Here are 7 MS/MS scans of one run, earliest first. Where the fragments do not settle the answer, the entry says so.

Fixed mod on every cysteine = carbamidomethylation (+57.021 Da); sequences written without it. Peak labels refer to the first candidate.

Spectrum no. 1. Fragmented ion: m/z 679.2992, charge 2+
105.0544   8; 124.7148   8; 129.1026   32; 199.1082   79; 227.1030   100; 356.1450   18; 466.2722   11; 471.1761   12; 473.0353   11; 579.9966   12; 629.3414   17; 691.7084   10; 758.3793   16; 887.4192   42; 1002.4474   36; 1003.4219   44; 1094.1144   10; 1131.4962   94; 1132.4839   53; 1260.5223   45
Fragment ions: y1-H2O (129.1026), a2 (199.1082), b2 (227.1030), b3 (356.1450), y3 (466.2722), b4 (471.1761), y4 (629.3414), y5 (758.3793), y6 (887.4192), y7 (1002.4474), y8 (1131.4962), y9 (1260.5223)
Plausible peptides: {"PEEDEEYYRK": "secure"}
Error: +0.3 ppm
Cleavages seen: 7 of 9

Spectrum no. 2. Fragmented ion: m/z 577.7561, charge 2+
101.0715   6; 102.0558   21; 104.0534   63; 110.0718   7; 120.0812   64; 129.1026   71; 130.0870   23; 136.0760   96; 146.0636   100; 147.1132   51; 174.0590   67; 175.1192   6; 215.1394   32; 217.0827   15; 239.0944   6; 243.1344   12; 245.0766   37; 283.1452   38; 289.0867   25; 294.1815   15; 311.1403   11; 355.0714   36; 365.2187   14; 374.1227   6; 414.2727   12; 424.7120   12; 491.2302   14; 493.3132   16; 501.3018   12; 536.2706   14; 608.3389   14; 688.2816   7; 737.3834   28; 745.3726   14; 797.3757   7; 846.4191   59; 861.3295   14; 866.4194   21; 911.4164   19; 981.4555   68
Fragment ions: imm. E (102.0558), imm. M (104.0534), imm. F (120.0812), y1-H2O (129.1026), y1-NH3 (130.0870), a1 (146.0636), y1 (147.1132), b1 (174.0590), int. DE-CO (217.0827), int. DE (245.0766), b2 (289.0867), y2 (294.1815), y3 (365.2187), int. DEE (374.1227), y7-H2O++ (424.7120), y8++ (491.2302), y4 (493.3132), y5 (608.3389), y6 (737.3834), b7 (861.3295), y7 (866.4194), y8 (981.4555)
Plausible peptides: {"(+42.01)-MDEEDKAFK": "secure"}
Error: +1.3 ppm
Cleavages seen: 8 of 8

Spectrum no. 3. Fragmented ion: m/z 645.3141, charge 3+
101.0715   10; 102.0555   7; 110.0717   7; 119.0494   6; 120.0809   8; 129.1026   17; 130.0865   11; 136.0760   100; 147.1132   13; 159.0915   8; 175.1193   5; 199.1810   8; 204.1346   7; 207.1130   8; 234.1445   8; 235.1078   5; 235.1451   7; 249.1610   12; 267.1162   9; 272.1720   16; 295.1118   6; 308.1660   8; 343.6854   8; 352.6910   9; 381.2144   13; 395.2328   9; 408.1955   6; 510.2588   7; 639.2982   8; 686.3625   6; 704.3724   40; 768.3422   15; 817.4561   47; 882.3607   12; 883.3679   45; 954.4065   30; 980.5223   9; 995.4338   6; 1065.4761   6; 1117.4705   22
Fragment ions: imm. E (102.0555), imm. H (110.0717), imm. F (120.0809), y1-H2O (129.1026), y1-NH3 (130.0865), imm. Y (136.0760), y1 (147.1132), int. YA-CO (207.1130), y2 (234.1445), int. YA (235.1078), b6-H2O++ (308.1660), b7-H2O++ (343.6854), b7++ (352.6910), y3 (381.2144), y4 (510.2588), y5 (639.2982), b7-H2O (686.3625), b7 (704.3724), y6 (768.3422), b8 (817.4561), y7 (883.3679), y8 (954.4065), b9 (980.5223), y9 (1117.4705)
Plausible peptides: {"PPLHSTAIYADEEEFSK": "secure"}
Error: +5.1 ppm
Cleavages seen: 10 of 16

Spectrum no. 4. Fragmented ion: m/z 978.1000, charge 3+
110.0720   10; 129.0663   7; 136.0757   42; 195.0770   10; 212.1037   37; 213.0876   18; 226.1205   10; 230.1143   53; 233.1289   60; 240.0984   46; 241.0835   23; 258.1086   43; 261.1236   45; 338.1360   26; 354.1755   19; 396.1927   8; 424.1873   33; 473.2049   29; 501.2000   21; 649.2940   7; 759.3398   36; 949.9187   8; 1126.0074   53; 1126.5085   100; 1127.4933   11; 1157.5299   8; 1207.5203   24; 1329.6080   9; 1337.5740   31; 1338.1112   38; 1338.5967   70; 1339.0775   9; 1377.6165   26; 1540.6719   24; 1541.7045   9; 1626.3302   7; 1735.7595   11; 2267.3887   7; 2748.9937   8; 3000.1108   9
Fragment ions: imm. H (110.0720), imm. Y (136.0757), a2 (230.1143), int. PY-CO (233.1289), b2-H2O (240.0984), b2-NH3 (241.0835), b2 (258.1086), int. PY (261.1236), b3-NH3 (338.1360), int. PQQ (354.1755), int. PYY (424.1873), b4-NH3 (501.2000), int. PYYPQ (649.2940), y6 (759.3398), y18++ (1126.0074), b18-H2O++ (1126.5085), y9 (1157.5299), y19++ (1207.5203), y21++ (1337.5740), y11 (1377.6165), y12 (1540.6719)
Plausible peptides: {"QEPYYPQQYGHYGYNQRPPYGYY picked at isotope +1": "probable"}
Cleavages seen: 7 of 22

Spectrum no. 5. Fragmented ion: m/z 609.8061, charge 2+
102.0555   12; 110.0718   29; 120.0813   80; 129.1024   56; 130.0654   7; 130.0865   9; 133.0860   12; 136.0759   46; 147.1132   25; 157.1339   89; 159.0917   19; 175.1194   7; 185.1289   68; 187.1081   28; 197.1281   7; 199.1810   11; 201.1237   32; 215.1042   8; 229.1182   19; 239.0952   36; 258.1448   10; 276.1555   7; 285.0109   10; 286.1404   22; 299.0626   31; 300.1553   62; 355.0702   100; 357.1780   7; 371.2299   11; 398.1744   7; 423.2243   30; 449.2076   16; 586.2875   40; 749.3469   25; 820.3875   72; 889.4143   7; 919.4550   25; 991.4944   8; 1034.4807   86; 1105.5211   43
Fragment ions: imm. E (102.0555), imm. F (120.0813), y1-H2O (129.1024), y1-NH3 (130.0865), imm. Y (136.0759), y1 (147.1132), a2 (157.1339), b2 (185.1289), int. DV-CO (187.1081), int. DV (215.1042), y2-H2O (258.1448), y2 (276.1555), int. ADV (286.1404), b3 (300.1553), int. ADVA (357.1780), int. AYY (398.1744), y3 (423.2243), y4 (586.2875), y5 (749.3469), y6 (820.3875), y7 (919.4550), y8 (1034.4807), y9 (1105.5211)
Plausible peptides: {"IADVAYYFEK": "secure"}
Error: +0.7 ppm
Cleavages seen: 9 of 9

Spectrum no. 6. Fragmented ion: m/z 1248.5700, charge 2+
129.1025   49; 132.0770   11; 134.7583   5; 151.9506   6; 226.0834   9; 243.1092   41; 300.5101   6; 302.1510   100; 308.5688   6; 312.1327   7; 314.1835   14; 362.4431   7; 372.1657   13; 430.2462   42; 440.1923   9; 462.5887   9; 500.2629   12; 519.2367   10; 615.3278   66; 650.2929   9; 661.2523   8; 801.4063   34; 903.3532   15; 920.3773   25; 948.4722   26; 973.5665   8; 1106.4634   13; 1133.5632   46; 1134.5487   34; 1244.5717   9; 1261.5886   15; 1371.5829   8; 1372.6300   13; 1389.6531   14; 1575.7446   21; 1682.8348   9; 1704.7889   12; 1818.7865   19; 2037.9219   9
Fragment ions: b2-NH3 (226.0834), b2 (243.1092), y2 (302.1510), b3-H2O (312.1327), int. GQK (314.1835), int. WGQ (372.1657), y3 (430.2462), b4-H2O (440.1923), int. WGQK (500.2629), int. GQFW (519.2367), y5 (615.3278), b6-NH3 (661.2523), y6 (801.4063), b8-NH3 (903.3532), b8 (920.3773), y7 (948.4722), b9 (1106.4634), y9 (1133.5632), y10-NH3 (1244.5717), y10 (1261.5886), y11-NH3 (1372.6300), y11 (1389.6531), y12 (1575.7446), y16 (2037.9219)
Plausible peptides: {"NQSQGYNQWQQGQFWGQKPW picked at isotope +1": "probable"}
Cleavages seen: 11 of 19

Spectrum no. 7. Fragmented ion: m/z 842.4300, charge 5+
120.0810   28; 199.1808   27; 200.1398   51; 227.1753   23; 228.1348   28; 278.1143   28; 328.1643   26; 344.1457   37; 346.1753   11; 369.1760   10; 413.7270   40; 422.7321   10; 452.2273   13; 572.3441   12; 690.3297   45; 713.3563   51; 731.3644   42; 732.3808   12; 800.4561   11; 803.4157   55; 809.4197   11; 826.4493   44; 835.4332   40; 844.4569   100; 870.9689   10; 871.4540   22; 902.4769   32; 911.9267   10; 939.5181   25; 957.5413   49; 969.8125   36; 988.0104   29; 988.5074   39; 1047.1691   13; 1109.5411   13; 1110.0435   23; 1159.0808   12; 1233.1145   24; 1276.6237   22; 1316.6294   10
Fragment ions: imm. F (120.0810), b23+++ (902.4769), y26+++ (969.8125), y21++ (1109.5411), y21++ M+1 (1110.0435), y22++ (1159.0808)
Plausible peptides: {"(+42.01)-NSIRHNLSLHSRFMRVQNEGTGKSSWWIINPDGGKSG": "uncertain"}

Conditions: Source species: Homo sapiens. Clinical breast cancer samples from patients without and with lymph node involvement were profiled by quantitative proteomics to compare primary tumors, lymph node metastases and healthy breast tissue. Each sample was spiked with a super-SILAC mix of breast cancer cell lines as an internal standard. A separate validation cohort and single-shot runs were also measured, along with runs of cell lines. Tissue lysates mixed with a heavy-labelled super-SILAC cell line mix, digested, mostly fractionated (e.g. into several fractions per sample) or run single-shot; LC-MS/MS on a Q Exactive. Recorded for this sample: material: cell line. Fragmentation used: HCD.